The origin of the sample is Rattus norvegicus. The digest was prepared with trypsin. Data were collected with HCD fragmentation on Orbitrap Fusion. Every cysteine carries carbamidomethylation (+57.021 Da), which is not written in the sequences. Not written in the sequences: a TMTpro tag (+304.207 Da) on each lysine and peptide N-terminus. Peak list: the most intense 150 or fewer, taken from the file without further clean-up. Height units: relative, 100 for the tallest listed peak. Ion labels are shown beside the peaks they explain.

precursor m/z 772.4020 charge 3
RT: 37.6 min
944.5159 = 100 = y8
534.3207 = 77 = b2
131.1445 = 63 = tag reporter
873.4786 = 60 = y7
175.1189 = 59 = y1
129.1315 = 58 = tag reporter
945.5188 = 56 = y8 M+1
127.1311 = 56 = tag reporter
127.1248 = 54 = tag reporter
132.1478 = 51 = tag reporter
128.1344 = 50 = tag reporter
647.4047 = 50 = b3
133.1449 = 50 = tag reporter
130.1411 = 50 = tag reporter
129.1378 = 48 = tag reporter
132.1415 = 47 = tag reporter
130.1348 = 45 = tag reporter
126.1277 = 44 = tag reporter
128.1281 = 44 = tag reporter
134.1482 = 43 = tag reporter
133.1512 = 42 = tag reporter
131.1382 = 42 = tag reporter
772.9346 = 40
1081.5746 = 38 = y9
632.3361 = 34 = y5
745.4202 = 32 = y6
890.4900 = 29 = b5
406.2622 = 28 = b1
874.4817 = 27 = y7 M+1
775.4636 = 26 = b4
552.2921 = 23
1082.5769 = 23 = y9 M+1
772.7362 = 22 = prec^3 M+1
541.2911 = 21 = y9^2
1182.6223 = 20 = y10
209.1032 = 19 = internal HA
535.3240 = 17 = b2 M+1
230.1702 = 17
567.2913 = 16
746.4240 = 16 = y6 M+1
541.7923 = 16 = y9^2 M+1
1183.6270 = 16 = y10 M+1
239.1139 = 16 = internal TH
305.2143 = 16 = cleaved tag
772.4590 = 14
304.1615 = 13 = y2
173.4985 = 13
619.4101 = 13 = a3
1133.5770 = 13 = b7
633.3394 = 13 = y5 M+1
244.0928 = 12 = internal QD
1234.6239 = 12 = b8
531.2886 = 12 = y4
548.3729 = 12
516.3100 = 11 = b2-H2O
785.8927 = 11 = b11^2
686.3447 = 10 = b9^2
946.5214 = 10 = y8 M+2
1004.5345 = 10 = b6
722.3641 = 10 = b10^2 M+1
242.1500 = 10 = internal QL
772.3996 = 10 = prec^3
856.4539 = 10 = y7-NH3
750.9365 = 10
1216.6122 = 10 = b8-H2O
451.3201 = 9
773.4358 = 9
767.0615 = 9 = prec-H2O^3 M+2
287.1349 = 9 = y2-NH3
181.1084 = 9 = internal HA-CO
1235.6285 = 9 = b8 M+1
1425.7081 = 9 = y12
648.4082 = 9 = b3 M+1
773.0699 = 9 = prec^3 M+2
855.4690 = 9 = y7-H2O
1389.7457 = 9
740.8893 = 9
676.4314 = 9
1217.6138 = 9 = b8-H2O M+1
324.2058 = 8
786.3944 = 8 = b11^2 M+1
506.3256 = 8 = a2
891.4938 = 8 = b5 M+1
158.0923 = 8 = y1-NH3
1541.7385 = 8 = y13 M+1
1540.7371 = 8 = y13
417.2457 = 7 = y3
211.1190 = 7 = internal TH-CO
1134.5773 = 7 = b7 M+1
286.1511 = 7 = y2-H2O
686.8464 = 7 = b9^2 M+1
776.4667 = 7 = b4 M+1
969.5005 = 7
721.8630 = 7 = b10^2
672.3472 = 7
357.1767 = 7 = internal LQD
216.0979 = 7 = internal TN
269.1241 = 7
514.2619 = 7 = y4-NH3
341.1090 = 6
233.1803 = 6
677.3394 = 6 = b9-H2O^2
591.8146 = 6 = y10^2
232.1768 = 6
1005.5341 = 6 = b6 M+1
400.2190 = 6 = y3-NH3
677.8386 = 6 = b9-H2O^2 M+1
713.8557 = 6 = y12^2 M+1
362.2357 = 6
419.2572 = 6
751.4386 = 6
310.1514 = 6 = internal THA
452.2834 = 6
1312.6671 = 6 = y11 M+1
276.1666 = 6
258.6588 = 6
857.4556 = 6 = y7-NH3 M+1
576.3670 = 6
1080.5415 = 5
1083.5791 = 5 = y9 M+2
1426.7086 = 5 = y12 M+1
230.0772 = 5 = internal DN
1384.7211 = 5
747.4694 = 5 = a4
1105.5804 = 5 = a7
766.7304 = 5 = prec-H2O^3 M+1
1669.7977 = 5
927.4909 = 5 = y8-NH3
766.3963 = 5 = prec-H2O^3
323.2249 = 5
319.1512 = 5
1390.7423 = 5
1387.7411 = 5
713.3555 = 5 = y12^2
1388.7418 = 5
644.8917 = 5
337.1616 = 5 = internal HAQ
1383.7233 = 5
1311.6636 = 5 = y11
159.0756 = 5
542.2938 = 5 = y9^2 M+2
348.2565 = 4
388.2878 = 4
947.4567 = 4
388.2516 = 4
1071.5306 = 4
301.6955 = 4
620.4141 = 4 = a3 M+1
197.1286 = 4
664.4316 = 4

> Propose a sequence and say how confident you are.
TQLQDNETHAQLTNLER
Confidence: 0.99

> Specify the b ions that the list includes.
b1, b2, b3, b4, b5, b6, b7, b8, b9, b10 and b11.

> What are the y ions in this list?
y1, y2, y3, y4, y5, y6, y7, y8, y9, y10, y11, y12 and y13.